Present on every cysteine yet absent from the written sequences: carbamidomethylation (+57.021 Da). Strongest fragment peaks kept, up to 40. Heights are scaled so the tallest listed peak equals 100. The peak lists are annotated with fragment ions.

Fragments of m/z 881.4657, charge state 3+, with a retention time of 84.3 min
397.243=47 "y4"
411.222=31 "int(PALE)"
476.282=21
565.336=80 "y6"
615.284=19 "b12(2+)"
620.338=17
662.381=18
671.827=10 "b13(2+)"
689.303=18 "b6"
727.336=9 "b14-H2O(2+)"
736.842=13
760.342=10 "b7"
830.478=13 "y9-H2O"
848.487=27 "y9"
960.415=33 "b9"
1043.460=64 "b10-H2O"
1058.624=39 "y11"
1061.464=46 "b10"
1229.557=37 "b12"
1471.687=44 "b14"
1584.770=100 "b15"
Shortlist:
* KPS(+79.97)PAQAAETPALELPLPSVPAPAPL | 0.90
Modifications: phosphorylation on S3 | Elemental formula: C118H193N28O38P | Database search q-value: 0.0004 | Protein match: Negative elongation factor B (NELFB, Q8WX92) | Taxon: Homo sapiens | Order taken from the database: K1-Q6, A8-E9, P11-A12, P16-L17, P18-V20, P21-A22, P23-L26

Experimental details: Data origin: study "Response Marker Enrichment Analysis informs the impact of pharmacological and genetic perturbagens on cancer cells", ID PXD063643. Material from Homo sapiens was analysed. This study builds and validates an enrichment method, Response Marker Enrichment Analysis, for inferring the effects of drugs on cancer cells from proteomics data. In this phosphoproteomics set, three acute myeloid leukaemia cell lines (P31/FUJ, MV4-11, HL-60) were treated with cytarabine for 2, 6 or 24 hours or left as controls, in triplicate, to build compound activity marker signatures. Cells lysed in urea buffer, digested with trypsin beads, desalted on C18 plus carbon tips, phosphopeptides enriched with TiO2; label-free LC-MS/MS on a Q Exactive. Conditions of this sample: strain: HL-60; material: acute myeloid leukaemia cell line cells; health: acute myeloid leukaemia; treatment: cytarabine; dose: 2 µM; time: 2 h; extract: phosphopeptide enrichment (TiO2). Digestion: trypsin. Instrument used: Q Exactive.